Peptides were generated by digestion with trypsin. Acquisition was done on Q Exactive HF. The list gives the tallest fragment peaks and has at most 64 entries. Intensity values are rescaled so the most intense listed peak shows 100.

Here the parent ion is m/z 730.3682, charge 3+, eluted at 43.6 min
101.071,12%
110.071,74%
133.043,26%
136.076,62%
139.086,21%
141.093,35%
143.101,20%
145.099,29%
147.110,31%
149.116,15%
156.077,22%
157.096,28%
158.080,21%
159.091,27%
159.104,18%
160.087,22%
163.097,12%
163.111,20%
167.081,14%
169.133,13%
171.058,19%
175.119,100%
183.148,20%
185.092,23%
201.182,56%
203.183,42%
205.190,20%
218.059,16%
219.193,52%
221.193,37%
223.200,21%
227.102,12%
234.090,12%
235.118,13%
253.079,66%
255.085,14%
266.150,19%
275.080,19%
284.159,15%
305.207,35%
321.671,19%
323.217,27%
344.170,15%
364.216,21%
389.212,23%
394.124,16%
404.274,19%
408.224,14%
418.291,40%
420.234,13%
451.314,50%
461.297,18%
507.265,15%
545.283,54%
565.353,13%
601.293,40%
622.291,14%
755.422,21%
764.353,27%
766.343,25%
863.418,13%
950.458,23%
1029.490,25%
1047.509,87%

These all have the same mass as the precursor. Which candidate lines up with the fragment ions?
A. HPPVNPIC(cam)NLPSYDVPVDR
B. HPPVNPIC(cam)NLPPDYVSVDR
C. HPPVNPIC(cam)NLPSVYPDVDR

C fits best. The number of matched b and y ions is 10 for A, 9 for B and 12 for C.

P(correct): 0.99
Ion assignments: 175.12 [y1], 389.21 [y3], 601.29 [y5], 764.35 [y6], 863.42 [y7], 950.46 [y8], 1047.51 [y9], 235.12 [b2], 545.28 [b5], 321.67 [b6++], 755.42 [b7], 1029.49 [b9], 266.15 [int(PSV-H2O)], 284.16 [int(PSV)], 408.22 [int(PPVN)], 110.07 [imm. H], 133.04 [imm. C(cam)], 136.08 [imm. Y]